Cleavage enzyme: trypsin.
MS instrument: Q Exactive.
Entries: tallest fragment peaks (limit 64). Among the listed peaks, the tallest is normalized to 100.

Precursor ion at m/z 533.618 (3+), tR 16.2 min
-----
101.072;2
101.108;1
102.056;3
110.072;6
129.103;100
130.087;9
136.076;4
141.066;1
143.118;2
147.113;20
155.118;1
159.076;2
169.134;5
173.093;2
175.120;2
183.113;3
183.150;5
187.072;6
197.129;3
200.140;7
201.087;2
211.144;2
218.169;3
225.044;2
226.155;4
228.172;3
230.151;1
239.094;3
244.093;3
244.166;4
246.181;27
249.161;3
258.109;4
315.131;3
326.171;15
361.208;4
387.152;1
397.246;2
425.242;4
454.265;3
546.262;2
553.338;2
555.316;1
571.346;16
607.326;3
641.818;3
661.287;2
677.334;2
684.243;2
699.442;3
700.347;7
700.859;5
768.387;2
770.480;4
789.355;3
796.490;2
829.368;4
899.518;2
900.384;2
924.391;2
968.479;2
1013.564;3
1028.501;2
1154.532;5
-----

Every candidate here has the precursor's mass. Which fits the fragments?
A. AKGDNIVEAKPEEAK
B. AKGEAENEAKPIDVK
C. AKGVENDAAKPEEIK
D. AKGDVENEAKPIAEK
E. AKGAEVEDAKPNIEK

Best fit: B
Matched b and y ions by option: 3 for A, 13 for B, 3 for C, 3 for D and 3 for E.

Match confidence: 0.99
Explained peaks: 129.103 y1-18, 246.181 y2, 147.113 y1, 571.346 y5, 326.171 internal PID, 130.087 y1-17, 200.140 b2, 425.242 internal PIDV, 770.480 y7, 361.208 y3, 829.368 b8, 258.109 internal GEA, 699.442 y6, 228.172 y2-18, 607.326 y11^2, 1013.564 y9, 183.113 b2-17, 454.265 internal KPID, 315.131 internal AEN, 102.056 imm E, 553.338 y5-18, 677.334 b13^2, 1028.501 b10, 899.518 y8, 101.108 imm K, 387.152 internal GEAE